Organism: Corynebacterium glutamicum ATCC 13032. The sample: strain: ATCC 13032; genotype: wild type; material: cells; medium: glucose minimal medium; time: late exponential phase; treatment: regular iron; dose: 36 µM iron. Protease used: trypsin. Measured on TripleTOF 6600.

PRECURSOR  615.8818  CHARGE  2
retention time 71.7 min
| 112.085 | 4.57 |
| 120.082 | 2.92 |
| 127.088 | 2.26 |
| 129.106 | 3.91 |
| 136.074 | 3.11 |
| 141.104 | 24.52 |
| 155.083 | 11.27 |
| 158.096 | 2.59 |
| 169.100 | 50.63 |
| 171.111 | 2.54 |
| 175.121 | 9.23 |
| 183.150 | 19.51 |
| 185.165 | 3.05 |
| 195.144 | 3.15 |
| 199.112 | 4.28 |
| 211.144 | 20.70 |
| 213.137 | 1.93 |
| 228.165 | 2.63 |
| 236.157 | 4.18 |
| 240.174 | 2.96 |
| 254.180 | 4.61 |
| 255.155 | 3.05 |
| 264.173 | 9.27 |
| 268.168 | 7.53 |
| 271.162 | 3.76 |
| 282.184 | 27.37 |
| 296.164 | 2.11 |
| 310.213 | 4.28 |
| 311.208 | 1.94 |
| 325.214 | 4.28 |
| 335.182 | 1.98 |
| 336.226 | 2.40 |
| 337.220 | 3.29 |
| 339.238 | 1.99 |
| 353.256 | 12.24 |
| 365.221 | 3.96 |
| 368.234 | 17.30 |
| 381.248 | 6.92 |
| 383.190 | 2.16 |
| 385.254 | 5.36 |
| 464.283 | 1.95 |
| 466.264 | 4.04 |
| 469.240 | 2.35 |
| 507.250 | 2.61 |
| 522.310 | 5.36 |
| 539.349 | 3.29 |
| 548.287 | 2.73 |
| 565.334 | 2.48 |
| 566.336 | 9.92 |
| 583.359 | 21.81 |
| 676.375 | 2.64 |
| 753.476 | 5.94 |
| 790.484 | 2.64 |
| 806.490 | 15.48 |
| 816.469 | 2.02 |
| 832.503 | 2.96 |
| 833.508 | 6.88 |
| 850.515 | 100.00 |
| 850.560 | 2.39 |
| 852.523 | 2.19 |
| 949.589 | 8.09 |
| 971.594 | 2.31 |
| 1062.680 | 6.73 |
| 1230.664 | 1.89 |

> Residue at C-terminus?
That is arginine (R).

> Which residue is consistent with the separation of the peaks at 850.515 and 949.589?
The peaks are 99.074 apart, matching valine (V) with residue mass 99.068.

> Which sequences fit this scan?
APLVPGIPTPIR (confidence 0.99)

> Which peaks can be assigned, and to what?
y1 (175.121) | y3 (385.254) | y5 (583.359) | y7 (753.476) | y8 (850.515) | y9 (949.589) | y10 (1062.680) | b2 (169.100) | b3 (282.184) | b4 (381.248) | y1-NH3 (158.096) | y3-NH3 (368.234) | y5-H2O (565.334) | y5-NH3 (566.336) | y8-H2O (832.503) | y8-NH3 (833.508) | b3-H2O (264.173) | a2 (141.104) | a4 (353.256) | int(PG-CO) (127.088) | int(PG) (155.083) | int(PL-CO) (183.150) | int(PL) (211.144) | int(PGI) (268.168) | int(PTP) (296.164) | int(PLV) (310.213) | int(PGIP) (365.221)

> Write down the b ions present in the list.
b2, b3 and b4.

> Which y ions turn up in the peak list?
y1, y3, y5, y7, y8, y9 and y10.

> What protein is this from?
Methionine aminopeptidase (map, A0AB72VBS3), residues 9 to 20.

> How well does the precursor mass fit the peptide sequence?
Calculated m/z: 615.8821; error: -0.4 ppm.